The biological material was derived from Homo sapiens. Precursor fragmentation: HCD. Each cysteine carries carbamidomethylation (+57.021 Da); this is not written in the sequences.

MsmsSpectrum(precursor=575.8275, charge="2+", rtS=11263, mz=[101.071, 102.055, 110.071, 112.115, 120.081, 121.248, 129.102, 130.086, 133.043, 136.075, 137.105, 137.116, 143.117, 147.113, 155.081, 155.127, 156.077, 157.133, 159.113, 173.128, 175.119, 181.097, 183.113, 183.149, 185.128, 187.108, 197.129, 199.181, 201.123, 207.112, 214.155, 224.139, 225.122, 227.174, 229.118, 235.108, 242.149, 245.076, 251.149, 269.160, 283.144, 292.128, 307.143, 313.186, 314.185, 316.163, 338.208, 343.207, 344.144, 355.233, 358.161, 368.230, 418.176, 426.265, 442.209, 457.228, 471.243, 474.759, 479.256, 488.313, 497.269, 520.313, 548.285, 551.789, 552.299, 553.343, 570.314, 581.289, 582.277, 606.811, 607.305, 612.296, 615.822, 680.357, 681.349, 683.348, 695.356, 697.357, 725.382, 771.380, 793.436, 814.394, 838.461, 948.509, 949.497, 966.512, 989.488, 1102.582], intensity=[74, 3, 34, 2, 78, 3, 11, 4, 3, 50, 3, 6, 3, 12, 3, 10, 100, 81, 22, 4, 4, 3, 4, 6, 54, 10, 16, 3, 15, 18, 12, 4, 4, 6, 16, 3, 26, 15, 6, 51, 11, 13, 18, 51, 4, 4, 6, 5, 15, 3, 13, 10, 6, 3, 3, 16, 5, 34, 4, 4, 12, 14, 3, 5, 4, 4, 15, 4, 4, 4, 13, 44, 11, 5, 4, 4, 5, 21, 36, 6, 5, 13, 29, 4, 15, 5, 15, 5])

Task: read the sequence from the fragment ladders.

The precursor sits at m/z 575.8275 with charge 2+, so the neutral mass is 1149.640 Da.

The y-ion series, read from the C-terminus, with a start of 19.018 (water plus a proton):
y1 156.077: +137.059 = H
y2 269.160: +113.083 = L/I
y3 368.230: +99.070 = V
y4 497.269: +129.039 = E
y5 612.296: +115.027 = D
y6 725.382: +113.086 = L/I
y7 838.461: +113.079 = L/I
y8 966.512: +128.051 = Q
Spacing between the final y ion and MH+: 184.14 = a gap (could be A + L/I, in either order)

b ladder as read from the N-terminus, with a proton (1.007) as the base:
b2 185.128: +184.121 = a gap (could be A + L/I, in either order)
b3 313.186: +128.058 = Q
b4 426.265: +113.079 = L/I

Combined: [184.121]QLLDEVLH. These steps give only the mass of each gap. L = Leu or Ile.

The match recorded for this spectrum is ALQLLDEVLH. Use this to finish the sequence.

The gap of 184.121 is AL, calculated 184.121.
Total: 1149.639 Da calculated, 1149.640 Da from the precursor.

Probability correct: 99%
What each peak is:
101.071	Imm-Q
102.055	Imm-E
110.071	Imm-H
156.077	y1
157.133	a2
185.128	b2
199.181	LL-CO internal
201.123	LD-CO internal
214.155	LQ-CO internal
227.174	LL internal
229.118	LD internal
242.149	LQ internal
245.076	DE internal
251.149	y2-H2O
269.160	y2
313.186	b3
344.144	DEV internal
355.233	LQL internal
358.161	LDE internal
368.230	y3
426.265	b4
457.228	LDEV internal
471.243	LLDE internal
474.759	y8-H2O^2
479.256	y4-H2O
497.269	y4
612.296	y5
725.382	y6
838.461	y7
948.509	y8-H2O
949.497	y8-NH3
966.512	y8